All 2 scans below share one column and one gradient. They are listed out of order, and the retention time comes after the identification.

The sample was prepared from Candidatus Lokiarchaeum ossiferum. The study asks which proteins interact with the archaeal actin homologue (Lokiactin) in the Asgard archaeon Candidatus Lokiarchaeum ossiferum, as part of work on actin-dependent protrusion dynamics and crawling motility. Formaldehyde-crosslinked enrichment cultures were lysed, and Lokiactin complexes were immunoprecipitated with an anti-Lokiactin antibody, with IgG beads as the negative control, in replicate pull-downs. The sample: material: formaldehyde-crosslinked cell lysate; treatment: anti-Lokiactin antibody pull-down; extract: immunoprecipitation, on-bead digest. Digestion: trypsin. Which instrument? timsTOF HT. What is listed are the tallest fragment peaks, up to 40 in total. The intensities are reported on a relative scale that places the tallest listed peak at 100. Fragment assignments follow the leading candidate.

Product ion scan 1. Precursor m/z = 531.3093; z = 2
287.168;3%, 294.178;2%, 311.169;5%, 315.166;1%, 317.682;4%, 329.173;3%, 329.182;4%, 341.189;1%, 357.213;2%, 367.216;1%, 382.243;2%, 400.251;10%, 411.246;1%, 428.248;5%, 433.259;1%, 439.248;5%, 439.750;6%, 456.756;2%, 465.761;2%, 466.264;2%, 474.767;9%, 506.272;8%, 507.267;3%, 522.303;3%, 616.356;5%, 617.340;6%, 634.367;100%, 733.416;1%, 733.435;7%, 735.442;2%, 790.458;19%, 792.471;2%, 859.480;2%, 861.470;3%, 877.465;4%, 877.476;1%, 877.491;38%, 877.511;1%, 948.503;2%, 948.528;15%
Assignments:
634.367  y5
877.491  y8
790.458  y7
948.528  y9
474.767  y9²⁺
733.435  y6
439.750  y8²⁺ isotope
617.340  y5-NH3
311.169  b4-H2O
439.248  y8²⁺
616.356  y5-H2O
428.248  b5
329.182  b4
522.303  precursor-H2O²⁺
859.480  y8-H2O
294.178  y2
466.264  y9-H2O²⁺ isotope
465.761  y9-H2O²⁺
315.166  internal-ASGV
433.259  y3-NH3
Best hit: LASGVPSRFK (confidence 0.99)
Retention time: 25.4 min

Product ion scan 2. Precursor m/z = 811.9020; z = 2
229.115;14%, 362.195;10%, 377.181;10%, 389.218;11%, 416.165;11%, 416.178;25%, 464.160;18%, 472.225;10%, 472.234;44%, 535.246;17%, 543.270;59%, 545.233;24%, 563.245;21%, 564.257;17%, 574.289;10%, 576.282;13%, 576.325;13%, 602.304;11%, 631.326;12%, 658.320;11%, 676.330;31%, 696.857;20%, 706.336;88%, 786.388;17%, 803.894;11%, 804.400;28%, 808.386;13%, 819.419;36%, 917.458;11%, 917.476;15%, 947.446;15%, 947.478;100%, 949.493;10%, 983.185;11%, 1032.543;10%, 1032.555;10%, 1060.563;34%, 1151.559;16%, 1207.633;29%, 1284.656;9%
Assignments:
947.478  y8
706.336  y6
543.270  y5
472.234  y4
819.419  y7
1060.563  y9
676.330  b7
1207.633  y10
804.400  b8
416.178  b5
545.233  b6-H2O
563.245  b6
696.857  y13²⁺
786.388  b8-H2O
917.476  b9
631.326  y11-NH3²⁺
389.218  internal-FIQ
658.320  b7-H2O
Best hit: TEGGAFIQIYAPCPR (confidence 0.99)
Retention time: 49.6 min